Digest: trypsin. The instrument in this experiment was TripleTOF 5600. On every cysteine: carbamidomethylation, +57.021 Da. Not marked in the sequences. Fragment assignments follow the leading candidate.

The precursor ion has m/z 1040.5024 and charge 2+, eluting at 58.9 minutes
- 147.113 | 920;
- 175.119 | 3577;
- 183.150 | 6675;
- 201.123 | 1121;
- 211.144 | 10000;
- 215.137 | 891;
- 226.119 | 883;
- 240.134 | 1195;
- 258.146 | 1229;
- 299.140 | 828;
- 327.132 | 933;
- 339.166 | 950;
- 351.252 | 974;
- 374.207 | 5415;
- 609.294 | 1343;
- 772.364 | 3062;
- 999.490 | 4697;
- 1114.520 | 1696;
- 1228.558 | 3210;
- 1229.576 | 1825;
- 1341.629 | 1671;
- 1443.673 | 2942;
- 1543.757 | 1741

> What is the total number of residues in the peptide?
Residues: 17.

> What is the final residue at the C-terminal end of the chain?
R (arginine).

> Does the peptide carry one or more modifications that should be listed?
No reportable modification.

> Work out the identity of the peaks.
- b2, 211.144
- a2, 183.150
- b3, 374.207
- y8, 999.490
- y1, 175.119
- y10, 1228.558
- y6, 772.364
- y13, 1543.757
- y9, 1114.520
- y11, 1341.629
- y5, 609.294
- internal-YY, 327.132
- internal-TI, 215.137
- internal-YY-CO, 299.140

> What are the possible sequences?
  PLYYTTINDQVYFASER [99%]

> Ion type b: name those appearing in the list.
b2 and b3.

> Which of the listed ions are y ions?
y1, y5, y6, y8, y9, y10, y11 and y13.

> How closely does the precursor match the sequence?
Referenced to the computed m/z of 1040.5047, the error is -2.2 ppm.